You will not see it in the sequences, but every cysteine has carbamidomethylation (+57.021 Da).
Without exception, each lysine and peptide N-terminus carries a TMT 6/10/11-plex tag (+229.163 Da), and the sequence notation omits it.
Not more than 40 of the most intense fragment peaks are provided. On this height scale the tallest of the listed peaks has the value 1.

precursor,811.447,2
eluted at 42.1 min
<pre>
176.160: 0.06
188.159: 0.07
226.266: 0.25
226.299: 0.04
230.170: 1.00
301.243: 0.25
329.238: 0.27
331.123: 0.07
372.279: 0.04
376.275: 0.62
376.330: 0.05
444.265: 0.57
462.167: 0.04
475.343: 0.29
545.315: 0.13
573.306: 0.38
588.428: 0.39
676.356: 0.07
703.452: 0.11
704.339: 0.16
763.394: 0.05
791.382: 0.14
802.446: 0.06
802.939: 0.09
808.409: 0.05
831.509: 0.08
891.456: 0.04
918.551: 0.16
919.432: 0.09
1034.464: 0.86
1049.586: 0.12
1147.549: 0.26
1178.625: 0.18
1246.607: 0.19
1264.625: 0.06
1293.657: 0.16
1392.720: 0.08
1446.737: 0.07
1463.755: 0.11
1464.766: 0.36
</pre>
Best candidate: VDEMSQDIVK (prob. 0.99)
Molecular formula: C64[13C]8H122N14[15N]2O23S; Matched intensity: 83%; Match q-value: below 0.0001; From protein: Eukaryotic translation initiation factor 3 subunit H (EIF3H, O15372); Location: 250-259; Neutral mass: 1620.879 Da
Annotated peaks: 230.170 whole tag | 1034.464 b7 | 376.275 y1 | 444.265 b2 | 588.428 y3 | 573.306 b3 | 475.343 y2 | 329.238 b1 | 1147.549 b8 | 301.243 a1 | 1246.607 b9 | 1178.625 y8 | 704.339 b4 | 918.551 y6 | 1293.657 y9 | 791.382 b5 | 545.315 a3 | 1049.586 y7 | 703.452 y4 | 802.939 precursor-NH3(2+) | 919.432 b6 | 831.509 y5 | 331.123 internal-SQD | 676.356 a4 | 802.446 precursor-H2O(2+) | 462.167 internal-MSQD

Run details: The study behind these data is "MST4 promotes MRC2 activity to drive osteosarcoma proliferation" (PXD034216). Derived from Homo sapiens. The sample: strain: SaOS-2; material: osteosarcoma cells; tmt mix: MST4 overexpression and empty vector control, three replicates each. The protease used was trypsin. The instrument in this experiment was Orbitrap Fusion; ions were fragmented by HCD.